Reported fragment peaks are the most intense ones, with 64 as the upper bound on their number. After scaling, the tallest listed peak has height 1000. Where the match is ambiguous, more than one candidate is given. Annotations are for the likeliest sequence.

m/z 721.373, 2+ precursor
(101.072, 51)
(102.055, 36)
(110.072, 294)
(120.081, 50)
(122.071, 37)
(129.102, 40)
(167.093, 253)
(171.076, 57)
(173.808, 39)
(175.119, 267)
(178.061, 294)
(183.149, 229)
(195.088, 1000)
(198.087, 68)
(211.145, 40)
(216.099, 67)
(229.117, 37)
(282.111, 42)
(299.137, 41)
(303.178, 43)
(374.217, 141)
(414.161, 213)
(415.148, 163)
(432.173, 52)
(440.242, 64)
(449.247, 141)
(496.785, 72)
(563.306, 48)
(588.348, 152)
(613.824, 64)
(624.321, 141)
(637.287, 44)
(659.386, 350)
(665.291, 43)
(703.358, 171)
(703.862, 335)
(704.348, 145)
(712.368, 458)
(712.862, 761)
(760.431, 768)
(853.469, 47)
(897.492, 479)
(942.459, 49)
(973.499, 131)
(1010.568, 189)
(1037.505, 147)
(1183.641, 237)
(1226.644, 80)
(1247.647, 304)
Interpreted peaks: a1 (101.072); imm H (110.072); y1 (175.119); b2-H2O (198.087); b2 (216.099); internal DL (229.117); b3-H2O (299.137); y2 (303.178); y3 (374.217); b4-H2O (414.161); b4-NH3 (415.148); b4 (432.173); y8-H2O^2 (440.242); y8^2 (449.247); y9-H2O^2 (496.785); y10^2 (563.306); y5 (588.348); y11^2 (613.824); y6 (659.386); b6-NH3 (665.291); parent-H2O^2 (712.368); parent-NH3^2 (712.862); y7 (760.431); y8 (897.492); y9 (1010.568); y11 (1226.644)
Best match: QSTDLHTATLAQR
Probability: 99%
Runners-up: -
Formula: C59H100N20O22
Monoisotopic mass: 1440.7321 Da
Matched intensity: 57%
Backbone bonds with an ion: 10 of 12
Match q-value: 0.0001
Protein match: Aminotransferase, class I and II family protein (MXAN_0212, Q1DFS9)
Residues: 274-286
Organism: Myxococcus xanthus
Order not fixed by the main ion series: Q1-S2, T9-L10

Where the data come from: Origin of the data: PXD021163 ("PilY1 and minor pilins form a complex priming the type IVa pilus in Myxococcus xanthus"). The biological material was derived from Myxococcus xanthus DK 1622. Conditions of this sample: strain: DK1622 derivative. Digestion protease: trypsin. Instrument: Q Exactive.